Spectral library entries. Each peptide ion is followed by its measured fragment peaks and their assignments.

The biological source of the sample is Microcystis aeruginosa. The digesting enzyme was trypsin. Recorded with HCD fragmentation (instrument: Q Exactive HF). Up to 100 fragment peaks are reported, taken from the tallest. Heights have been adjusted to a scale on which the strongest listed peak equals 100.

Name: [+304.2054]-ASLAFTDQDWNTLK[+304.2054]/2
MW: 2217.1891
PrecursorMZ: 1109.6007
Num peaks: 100
101.071 2 imm(Q)
101.088 6
103.088 5
129.102 5
130.066 2
136.075 2
139.086 14
141.093 30
141.103 6
143.100 52
145.100 27
145.109 34
147.109 33
149.116 13
157.097 3
159.091 20 imm(W)
159.104 10
160.087 5
161.110 15
163.097 8
163.111 12
166.102 2
175.119 7
188.110 8
188.151 2
190.152 2
198.087 2 internal NT-H2O
201.123 2 internal SL
201.183 100
203.183 44
205.190 22
216.098 2 internal NT
219.193 55
221.194 22
223.201 11
233.130 6
244.091 2 internal DQ
246.155 9
251.142 8
259.093 2
304.226 12
305.209 32 intact tag
348.251 8 a1
358.177 2
362.229 6
375.246 2
376.246 88 b1
404.277 6
418.292 3
420.238 2
433.265 3
435.283 7 a2
445.268 25 b2-H2O
450.314 2
451.315 70 y1
460.167 3 internal TDQD
462.281 2
463.278 38 b2
491.277 7
548.369 17 a3
558.352 19 b3-H2O
561.306 2
564.398 18 y2
576.364 33 b3
578.306 2
646.402 2
647.400 51 b4
654.337 2
665.454 12 y3
692.389 2
693.411 2
705.314 6
766.470 7 a5
779.486 7 y4
794.469 20 b5
804.474 2
805.330 2
818.898 2
877.493 2 b6-H2O
895.513 7 b6
965.569 13 y5
966.557 5
1009.521 6
1010.542 20 b7
1060.088 2
1080.586 3 y6
1091.594 2
1138.587 6 b8
1149.649 3
1208.654 5 y7
1252.637 2
1253.624 20 b9
1254.609 9
1424.732 2 y9
1553.742 3 b11
1571.773 3 y10
1636.792 3 b12-H2O
1642.807 2 y11
1896.946 2
1913.964 6
Certainty: very strong, 99%

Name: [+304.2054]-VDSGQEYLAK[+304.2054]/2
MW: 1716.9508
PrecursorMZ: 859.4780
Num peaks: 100
101.088 2
103.088 2
130.086 2
136.076 16 imm(Y)
139.087 16
141.093 27
141.102 8
143.100 45
145.100 22
145.109 32
147.109 37
149.116 19
157.097 6
159.104 11
160.088 15
161.110 8
162.094 7
163.098 26
163.111 11
165.118 3
166.101 8
170.100 3
175.118 6
186.103 2
188.110 8
188.151 3
190.150 2
192.158 2
201.183 100
203.184 49
205.190 28
213.114 2
219.193 55
221.194 29
223.200 15
233.131 7
251.142 3
304.170 3
304.224 10
305.209 33 intact tag
320.171 3
362.229 6
376.281 10 a1
392.240 3
403.277 3
404.277 59 b1
418.291 10
419.248 2
421.304 2
433.262 3
434.254 2
450.318 2
451.314 54 y1
460.734 3
518.305 2
519.304 55 b2
522.352 22 y2
548.370 11
588.328 2 b3-H2O
606.332 8 b3
635.435 9 y3
645.341 2 b4-H2O
663.355 3 b4
668.353 3
680.386 3
702.392 2
717.451 2
763.417 2 a5
791.414 16 b5
798.496 7 y4
799.517 2
800.430 2
838.020 2
850.457 2 prec-H2O(2+)
892.462 6 a6
895.446 3
920.459 27 b6
1055.528 4 a7
1060.539 2
1083.523 19 b7
1084.513 10
1178.599 3 b8-H2O
1179.583 2 b8-NH3
1196.614 14 b8
1197.597 6
1198.629 3
1199.648 9 y8
1239.638 2 a9
1267.634 8 b9
1285.650 3
1314.670 3 y9
1315.686 6
1396.696 3
1413.752 22
1415.727 6
1497.752 2
1499.762 2
1553.793 3
1555.822 3
1575.815 2
Certainty: very strong, 99%

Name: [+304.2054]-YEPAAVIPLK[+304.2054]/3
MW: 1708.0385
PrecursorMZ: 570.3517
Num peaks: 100
101.071 3
102.055 4 imm(E)
129.102 6
136.076 4 imm(Y)
139.086 9
141.093 19
141.102 11
143.100 22
145.100 20
145.109 14
147.109 26
149.116 10
157.097 4
158.093 3
159.104 7
160.088 5
161.110 6
163.097 6
163.111 6
165.117 4
166.101 4
169.097 9
175.119 19
183.149 34
185.092 5
185.165 3
201.105 4
201.183 51
203.184 29
205.190 14
211.144 10
215.122 6
219.193 41
221.194 22
223.201 10
233.131 4
240.134 9 internal PAA
255.086 7
259.092 3
274.687 5
284.179 6
295.155 3
297.162 8
299.161 4
304.228 4
305.208 24 intact tag
314.190 6
331.229 27 y3(2+)
347.687 18
376.245 16
383.205 10
388.280 3
390.298 4
396.168 4
404.278 6
409.221 3
418.293 17
440.277 8 a1
450.310 6
451.314 100 y1
468.273 34 b1
489.333 7
531.373 3
546.351 18
548.368 8
550.382 15
564.398 30 y2
574.378 4
596.310 4
597.315 82 b2
659.437 12
660.450 6
661.451 67 y3
694.365 4 b3
708.491 8
715.422 3
719.391 5
720.395 7
721.394 10
722.388 8
730.474 8
731.468 3
737.414 6
764.404 4
765.404 39 b4
774.531 4 y4
808.448 12 a5
820.426 4
833.470 4
834.482 8
835.465 17
836.442 79 b5
907.524 7
933.517 3
934.513 4
935.510 29 b6
993.562 3
995.568 5
997.567 4
1047.597 8
Certainty: very strong, 99%